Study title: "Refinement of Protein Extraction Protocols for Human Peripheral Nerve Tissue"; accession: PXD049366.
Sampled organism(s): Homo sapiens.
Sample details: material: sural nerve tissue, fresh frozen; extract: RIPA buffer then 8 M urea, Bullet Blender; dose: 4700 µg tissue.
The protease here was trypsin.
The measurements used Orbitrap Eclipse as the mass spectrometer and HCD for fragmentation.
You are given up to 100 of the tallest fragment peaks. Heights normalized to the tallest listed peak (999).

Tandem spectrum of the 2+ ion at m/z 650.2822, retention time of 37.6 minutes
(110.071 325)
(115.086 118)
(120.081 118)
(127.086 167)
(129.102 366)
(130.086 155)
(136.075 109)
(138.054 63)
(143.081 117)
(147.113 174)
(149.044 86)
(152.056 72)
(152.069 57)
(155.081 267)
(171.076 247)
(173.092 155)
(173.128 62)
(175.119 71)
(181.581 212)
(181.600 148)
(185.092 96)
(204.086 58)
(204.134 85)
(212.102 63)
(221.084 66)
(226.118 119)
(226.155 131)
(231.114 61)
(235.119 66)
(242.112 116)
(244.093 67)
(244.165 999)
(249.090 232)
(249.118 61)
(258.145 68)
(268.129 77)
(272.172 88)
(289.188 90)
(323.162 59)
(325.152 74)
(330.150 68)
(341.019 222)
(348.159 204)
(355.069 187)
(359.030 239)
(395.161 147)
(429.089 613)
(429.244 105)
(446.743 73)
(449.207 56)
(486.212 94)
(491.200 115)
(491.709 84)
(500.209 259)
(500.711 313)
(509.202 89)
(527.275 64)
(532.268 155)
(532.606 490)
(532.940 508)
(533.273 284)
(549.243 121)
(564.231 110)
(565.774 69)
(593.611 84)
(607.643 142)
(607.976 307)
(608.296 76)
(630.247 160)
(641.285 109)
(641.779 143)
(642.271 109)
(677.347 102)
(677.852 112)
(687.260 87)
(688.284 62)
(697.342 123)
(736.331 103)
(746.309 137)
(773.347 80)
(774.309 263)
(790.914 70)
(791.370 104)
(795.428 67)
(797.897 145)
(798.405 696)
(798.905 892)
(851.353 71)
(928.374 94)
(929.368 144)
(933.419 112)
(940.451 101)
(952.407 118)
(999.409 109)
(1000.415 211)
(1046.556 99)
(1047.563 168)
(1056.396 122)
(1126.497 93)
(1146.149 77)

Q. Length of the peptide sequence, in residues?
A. 11 residues.

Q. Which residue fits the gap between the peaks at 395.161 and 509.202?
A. The observed gap, 114.041, agrees with the residue mass of asparagine (N), 114.043.

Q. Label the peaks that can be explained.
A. 147.11: y1, 244.17: y2, 395.16: y3, 509.20: y4, 736.33: y6, 851.35: y7, 952.41: y8, 249.09: b2, 348.16: b3, 449.21: b4, 564.23: b5, 791.37: b7, 1056.40: b9, 129.10: y1-H2O, 130.09: y1-NH3, 226.16: y2-H2O, 185.09: b2-CH4SO, 330.15: b3-H2O, 773.35: b7-H2O, 641.29: parent-H2O(2+)

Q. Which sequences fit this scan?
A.
#1 M[Oxidation]TVTDQVNC[Trioxidation]PK - fairly confident

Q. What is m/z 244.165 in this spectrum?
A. The identity of the m/z 244.165 peak is y2: the last 2 residues (PK), charge 1+.

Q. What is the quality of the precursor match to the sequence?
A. m/z calculated: 650.2814. Resulting error: +1.2 ppm.